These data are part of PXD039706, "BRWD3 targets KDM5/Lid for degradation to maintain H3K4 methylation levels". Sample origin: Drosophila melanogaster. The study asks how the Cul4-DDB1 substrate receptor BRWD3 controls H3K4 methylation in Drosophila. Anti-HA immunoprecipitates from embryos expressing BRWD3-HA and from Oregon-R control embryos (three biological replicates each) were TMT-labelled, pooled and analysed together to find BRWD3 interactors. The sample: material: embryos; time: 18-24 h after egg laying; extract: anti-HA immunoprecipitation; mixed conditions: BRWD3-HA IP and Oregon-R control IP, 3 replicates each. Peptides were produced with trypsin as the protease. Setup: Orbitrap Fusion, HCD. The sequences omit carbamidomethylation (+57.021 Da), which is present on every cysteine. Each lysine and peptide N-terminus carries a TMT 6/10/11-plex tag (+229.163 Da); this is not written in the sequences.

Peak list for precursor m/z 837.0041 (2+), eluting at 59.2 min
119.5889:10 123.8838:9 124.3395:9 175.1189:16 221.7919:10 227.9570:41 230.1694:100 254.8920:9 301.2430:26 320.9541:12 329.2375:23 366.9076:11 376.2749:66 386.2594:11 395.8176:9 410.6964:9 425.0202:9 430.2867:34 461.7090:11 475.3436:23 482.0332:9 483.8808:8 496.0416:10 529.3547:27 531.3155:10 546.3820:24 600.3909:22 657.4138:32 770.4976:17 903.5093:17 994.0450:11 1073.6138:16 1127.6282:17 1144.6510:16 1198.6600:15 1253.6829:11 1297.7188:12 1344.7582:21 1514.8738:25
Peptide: VTVAGLNGGEAVK [99%]
PTMs: only the fixed ones
Elemental formula: C68[13C]8H131N17[15N]2O22
Calculated mass: 1671.9925 Da
Precursor error: +0.7 ppm
Matched intensity: 66%
Backbone bonds with an ion: 9 of 12
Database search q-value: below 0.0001
Neutral mass: 1671.994 Da
Identified fragments:
intact tag 230.1694
a1 301.2430
b1 329.2375
y1 376.2749
b2 430.2867
y2 475.3436
b3 529.3547
y3 546.3820
b4 600.3909
b5 657.4138
b6 770.4976
y7 903.5093
y9 1073.6138
b10 1127.6282
y10 1144.6510
b11 1198.6600
b12 1297.7188
y12 1344.7582